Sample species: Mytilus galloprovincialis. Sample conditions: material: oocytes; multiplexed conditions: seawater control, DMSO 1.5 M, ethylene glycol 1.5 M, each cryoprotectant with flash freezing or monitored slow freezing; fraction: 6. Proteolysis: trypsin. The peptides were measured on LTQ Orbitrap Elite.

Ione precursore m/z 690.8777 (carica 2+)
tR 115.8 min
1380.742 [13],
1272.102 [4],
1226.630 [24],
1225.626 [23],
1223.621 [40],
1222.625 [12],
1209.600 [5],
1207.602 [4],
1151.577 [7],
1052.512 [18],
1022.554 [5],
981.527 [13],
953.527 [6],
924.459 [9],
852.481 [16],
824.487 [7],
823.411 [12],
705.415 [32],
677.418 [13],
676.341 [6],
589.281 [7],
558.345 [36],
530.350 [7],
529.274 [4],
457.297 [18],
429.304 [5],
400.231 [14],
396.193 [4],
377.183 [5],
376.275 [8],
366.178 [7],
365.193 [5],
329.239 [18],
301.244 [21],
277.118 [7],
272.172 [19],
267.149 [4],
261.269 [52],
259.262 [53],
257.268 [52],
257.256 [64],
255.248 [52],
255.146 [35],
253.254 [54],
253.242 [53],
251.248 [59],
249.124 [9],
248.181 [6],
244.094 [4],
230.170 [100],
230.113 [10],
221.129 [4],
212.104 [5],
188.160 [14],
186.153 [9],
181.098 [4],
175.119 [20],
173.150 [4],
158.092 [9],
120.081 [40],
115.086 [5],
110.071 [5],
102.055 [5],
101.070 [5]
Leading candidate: [+229.1629]-VQTFFEQPR
Confidence: almost certain
Molecular formula: C61[13C]4H98N15[15N]O17; Monoisotopic mass: 1379.7400 Da; Precursor mass error: +0.6 ppm; Intensity explained: 43%; Bonds covered: 8 of 8; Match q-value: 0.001; Neutral mass: 1379.741 Da; Peptide ends: one end was not made by the enzyme; Residues the ladder does not order: none
Matched peaks: imm. Q (101.07); imm. E (102.06); imm. F (120.08); y1-17 (158.09); y1 (175.12); cleaved tag (230.17); y2-17 (255.15); y2 (272.17); a1 (301.24); b1 (329.24); int. QTF (377.18); int. TFF (396.19); y3 (400.23); a2 (429.30); b2 (457.30); y4 (529.27); a3 (530.35); b3 (558.35); y5 (676.34); a4 (677.42); b4 (705.42); y6 (823.41); a5 (824.49); b5 (852.48); y7 (924.46); a6 (953.53); b6 (981.53); y8 (1052.51); p (1380.74)